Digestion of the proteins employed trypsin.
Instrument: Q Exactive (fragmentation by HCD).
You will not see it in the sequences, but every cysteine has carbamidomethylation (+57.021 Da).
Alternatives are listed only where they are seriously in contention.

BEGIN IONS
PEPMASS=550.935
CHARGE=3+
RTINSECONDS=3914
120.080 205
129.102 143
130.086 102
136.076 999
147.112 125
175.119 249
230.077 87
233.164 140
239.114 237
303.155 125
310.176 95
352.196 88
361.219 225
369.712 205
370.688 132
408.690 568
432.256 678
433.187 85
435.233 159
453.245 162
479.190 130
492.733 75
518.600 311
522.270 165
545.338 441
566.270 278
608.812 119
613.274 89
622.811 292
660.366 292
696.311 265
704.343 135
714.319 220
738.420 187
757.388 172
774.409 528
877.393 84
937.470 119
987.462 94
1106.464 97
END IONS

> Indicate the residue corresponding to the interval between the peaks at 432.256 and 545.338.
The observed gap, 113.082, agrees with the residue mass of leucine or isoleucine (L/I), 113.084.

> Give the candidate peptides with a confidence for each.
  HTLTCTYNDLASVR - high

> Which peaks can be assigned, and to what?
136.076  Imm-Y
432.256  y4
774.409  y7
545.338  y5
660.366  y6
696.311  b6-H2O
175.119  y1
239.114  b2
361.219  y3
714.319  b6
757.388  y7-NH3
453.245  b4
435.233  b4-H2O
937.470  y8
1106.464  b9
613.274  b5
352.196  b3
230.077  int ND
877.393  b7

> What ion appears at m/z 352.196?
The peak at m/z 352.196 belongs to b3, i.e. the first 3 residues (HTL), charge 1+.

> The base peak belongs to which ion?
m/z 136.076 is identified as Imm-Y, representing the immonium ion of tyrosine.